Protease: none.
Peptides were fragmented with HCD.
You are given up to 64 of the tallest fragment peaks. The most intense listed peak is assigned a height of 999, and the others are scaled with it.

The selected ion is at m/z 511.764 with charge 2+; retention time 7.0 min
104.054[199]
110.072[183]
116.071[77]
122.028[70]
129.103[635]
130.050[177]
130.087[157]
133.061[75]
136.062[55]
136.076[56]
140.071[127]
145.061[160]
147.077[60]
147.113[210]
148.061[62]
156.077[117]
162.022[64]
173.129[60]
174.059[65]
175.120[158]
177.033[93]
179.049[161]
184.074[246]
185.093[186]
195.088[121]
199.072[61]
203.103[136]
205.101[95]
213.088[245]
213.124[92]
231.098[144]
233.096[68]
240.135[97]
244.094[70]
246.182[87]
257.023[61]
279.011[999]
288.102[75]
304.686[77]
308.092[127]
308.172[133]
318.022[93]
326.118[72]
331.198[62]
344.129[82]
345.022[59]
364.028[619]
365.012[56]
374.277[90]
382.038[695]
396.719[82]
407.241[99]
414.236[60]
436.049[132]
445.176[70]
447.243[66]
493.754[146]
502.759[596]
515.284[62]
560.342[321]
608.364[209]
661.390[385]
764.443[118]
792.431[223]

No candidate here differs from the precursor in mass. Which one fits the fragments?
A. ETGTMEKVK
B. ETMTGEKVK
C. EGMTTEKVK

Answer: B

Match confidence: 99%
Fragment annotation: 104.05 [immonium M], 129.10 [y_1-H2O], 130.09 [y_1-NH3], 147.11 [y_1], 203.10 [a_2], 213.09 [b_2-H2O], 231.10 [b_2], 246.18 [y_2], 331.20 [y_6++], 344.13 [b_3-H2O], 374.28 [y_3], 396.72 [y_7++], 414.24 [internal-GEKV], 445.18 [b_4-H2O], 447.24 [y_8++], 502.76 [prec-H2O++], 560.34 [y_5], 661.39 [y_6], 792.43 [y_7]